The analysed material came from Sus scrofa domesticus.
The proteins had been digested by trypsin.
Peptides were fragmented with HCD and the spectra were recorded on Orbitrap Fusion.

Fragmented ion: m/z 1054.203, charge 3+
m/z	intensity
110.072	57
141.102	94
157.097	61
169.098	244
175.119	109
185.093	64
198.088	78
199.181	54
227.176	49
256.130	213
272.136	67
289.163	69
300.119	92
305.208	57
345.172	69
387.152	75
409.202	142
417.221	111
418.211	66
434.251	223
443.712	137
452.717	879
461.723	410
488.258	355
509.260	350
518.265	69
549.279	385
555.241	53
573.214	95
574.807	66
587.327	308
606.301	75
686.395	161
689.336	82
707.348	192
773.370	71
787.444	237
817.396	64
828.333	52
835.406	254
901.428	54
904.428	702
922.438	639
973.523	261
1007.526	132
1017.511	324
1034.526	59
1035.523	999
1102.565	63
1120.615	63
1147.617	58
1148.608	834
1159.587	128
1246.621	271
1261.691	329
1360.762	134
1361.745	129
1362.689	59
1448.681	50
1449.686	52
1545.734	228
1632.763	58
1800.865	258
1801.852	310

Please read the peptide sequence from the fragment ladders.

Precursor at m/z 1054.203 and 3+, hence neutral mass 3159.587 Da.

y-ion ladder, read starting at the C-terminus, from H2O plus a proton (19.018):
y1 175.119: +156.101 = R
y2 289.163: +114.044 = N
y3 417.221: +128.058 = Q
y4 488.258: +71.037 = A
y5 587.327: +99.069 = V
y6 686.395: +99.068 = V
y7 787.444: +101.049 = T
y8 973.523: +186.079 = W
y9 1102.565: +129.042 = E
y10 1159.587: +57.022 = G
y11 1246.621: +87.034 = S
y13 1448.681: +202.060 = maybe A + M, or D + S; order not shown
y14 1545.734: +97.053 = P
y15 1632.763: +87.029 = S
y17 1800.865: +168.102 = maybe A + P; order not shown
Gap from the last y ion to MH+: 1359.73 = residues not identified by this step

b ladder, read from the N-terminal end, beginning with a proton (1.007):
b1 434.251: +433.244 = E with the terminal +304.21
b2 549.279: +115.028 = D
b3 606.301: +57.022 = G
b4 707.348: +101.047 = T
b5 835.406: +128.058 = Q
b6 922.438: +87.032 = S
b7 1035.523: +113.085 = L/I
b8 1148.608: +113.085 = L/I
b9 1261.691: +113.083 = L/I
b10 1360.762: +99.071 = V

These singly charged ions give only part of the sequence: [iTRAQ8plex]-EDGTQSLLLV{168.102}SP{202.060}SGEWTVVAQNR. I and L are not distinguished.

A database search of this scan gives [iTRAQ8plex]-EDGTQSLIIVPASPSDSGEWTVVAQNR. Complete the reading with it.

The gap of 168.102 is PA, calculated 168.090.
The gap of 202.060 is SD, calculated 202.059.
The whole peptide comes to 3159.599 Da, against 3159.587 measured.

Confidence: 99%
Peak assignments: 1035.523 b7+ | 1148.608 b8+ | 904.428 b6-H2O+ | 922.438 b6+ | 549.279 b2+ | 488.258 y4+ | 1261.691 b9+ | 1017.511 b7-H2O+ | 587.327 y5+ | 1246.621 y11+ | 973.523 y8+ | 1800.865 y17+ | 835.406 b5+ | 169.098 internal-PA | 787.444 y7+ | 1545.734 y14+ | 434.251 b1+ | 256.130 internal-PAS | 707.348 b4+ | 686.395 y6+ | 1360.762 b10+ | 1007.526 a7+ | 1159.587 y10+ | 417.221 y3+ | 175.119 y1+ | 573.214 internal-PSDSGE | 141.102 internal-PA-CO | 300.119 internal-PSD | 689.336 b4-H2O+ | 606.301 b3+ | 387.152 internal-SPSD | 773.370 y14++ | 289.163 y2+ | 272.136 y2-NH3+ | 185.093 internal-SP | 817.396 b5-H2O+ | 1102.565 y9+ | 1120.615 a8+ | 157.097 internal-SP-CO | 1632.763 y15+ | 199.181 internal-LI-CO | 555.241 internal-PASPSD | 1449.686 y13+ M+1 | 1448.681 y13+ | 227.176 internal-LI